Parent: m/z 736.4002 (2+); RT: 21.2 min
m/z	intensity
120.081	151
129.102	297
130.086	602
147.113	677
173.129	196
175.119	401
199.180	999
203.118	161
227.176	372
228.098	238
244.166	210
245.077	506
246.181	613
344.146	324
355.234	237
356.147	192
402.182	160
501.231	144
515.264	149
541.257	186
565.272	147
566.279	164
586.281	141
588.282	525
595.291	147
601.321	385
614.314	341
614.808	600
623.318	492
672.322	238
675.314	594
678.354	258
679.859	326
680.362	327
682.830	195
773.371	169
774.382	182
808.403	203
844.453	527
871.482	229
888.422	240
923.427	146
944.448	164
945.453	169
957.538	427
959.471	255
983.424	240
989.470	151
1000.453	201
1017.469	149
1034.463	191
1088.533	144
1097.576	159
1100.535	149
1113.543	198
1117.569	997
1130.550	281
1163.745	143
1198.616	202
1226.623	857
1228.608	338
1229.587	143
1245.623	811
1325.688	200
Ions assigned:
  129.102 y1-18
  130.086 y1-17
  147.113 y1
  199.180 a2
  227.176 b2
  246.181 y2
  355.234 b3
  356.147 internal-PEE
  402.182 internal-LQC[Carbamidomethyl]
  515.264 b4
  601.321 y5
  614.314 y10-18^2
  614.808 y10-17^2
  623.318 y10^2
  679.859 y11^2
  680.362 y11^2 isotope
  844.453 y7
  871.482 b7
  957.538 y8
  1097.576 b9
  1100.535 y9-17
  1117.569 y9
  1226.623 b10
  1228.608 y10-17
  1245.623 y10
  1325.688 b11
Shortlist:
1) LLQC[Carbamidomethyl]LSRPEEVK [secure, 99%]
Mass error: -0.4 ppm
Explained intensity: 57%
Cleavages seen: 9 of 11
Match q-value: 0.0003
Order taken from the database: S6-R7, P8-E9
Apparently also in the isolation window: DEVLENVSPSC[Carbamidomethyl]PK, 2+, precursor 737.35. Ions: y2 244.166, b2 245.077, b3 344.146, y5 588.282, y6 675.314, y7 774.382, y8 888.422, y9 1017.469, y10 1130.550

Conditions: Protease used: trypsin. Instrument of acquisition: Q Exactive.